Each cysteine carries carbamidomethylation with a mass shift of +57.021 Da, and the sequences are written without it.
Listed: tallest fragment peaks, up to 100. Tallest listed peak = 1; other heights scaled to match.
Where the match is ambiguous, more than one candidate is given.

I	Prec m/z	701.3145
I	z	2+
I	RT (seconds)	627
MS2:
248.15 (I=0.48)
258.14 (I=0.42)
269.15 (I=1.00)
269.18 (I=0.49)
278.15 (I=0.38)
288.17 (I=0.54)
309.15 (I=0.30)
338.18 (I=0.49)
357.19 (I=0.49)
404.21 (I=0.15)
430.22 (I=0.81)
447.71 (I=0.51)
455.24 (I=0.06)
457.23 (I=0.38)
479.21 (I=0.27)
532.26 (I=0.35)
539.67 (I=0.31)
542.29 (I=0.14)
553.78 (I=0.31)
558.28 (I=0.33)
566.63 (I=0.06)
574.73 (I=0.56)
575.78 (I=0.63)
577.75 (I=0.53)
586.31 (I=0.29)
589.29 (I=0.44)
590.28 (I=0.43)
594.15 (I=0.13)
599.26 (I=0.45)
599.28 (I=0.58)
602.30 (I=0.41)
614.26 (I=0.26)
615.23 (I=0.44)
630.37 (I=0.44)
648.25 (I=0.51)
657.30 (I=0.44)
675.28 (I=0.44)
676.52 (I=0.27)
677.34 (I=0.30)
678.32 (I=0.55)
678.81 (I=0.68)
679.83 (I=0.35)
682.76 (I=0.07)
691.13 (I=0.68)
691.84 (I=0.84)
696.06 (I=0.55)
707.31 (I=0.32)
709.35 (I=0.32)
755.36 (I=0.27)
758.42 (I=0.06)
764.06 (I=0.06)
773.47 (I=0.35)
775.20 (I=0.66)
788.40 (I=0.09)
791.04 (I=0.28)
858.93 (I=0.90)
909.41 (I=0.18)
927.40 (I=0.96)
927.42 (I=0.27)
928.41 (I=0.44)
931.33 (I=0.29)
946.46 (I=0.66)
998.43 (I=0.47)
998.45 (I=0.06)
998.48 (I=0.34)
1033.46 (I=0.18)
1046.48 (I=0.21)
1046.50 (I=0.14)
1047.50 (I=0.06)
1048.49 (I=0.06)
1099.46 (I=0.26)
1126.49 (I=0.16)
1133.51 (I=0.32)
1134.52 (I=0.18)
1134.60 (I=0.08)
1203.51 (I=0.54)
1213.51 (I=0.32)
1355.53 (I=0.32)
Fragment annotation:
269.15 y2
455.24 y4
542.29 y5
599.28 y6
755.36 y7
927.40 y9
998.43 y10
1126.49 y11
1213.51 y12
404.21 b4
532.26 b6
1046.48 b11
1133.51 b12
909.41 y9-H2O
258.14 b3-H2O
457.23 b5-H2O
248.15 a3
1134.52 b12 isotope
Suggested sequence: STSQAGDRGSVSSY
Confidence in the match: 99%
Modified residues: none | Molecular formula: C55H88N18O25 | Calculated monoisotopic mass: 1400.6168 Da | Matched intensity: 23% | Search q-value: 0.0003 | Neutral mass: 1400.614 Da | Peptide ends: one end was not made by the enzyme | Stretches of unproven order: S1-T2, S13-Y14

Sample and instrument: Sample: Homo sapiens. Sample conditions: material: neural retina; clinical group: healthy (no visual impairment). The sample was digested using chymotrypsin. Which instrument? timsTOF Pro 2. Expect fragment mass errors of up to 0.5 m/z.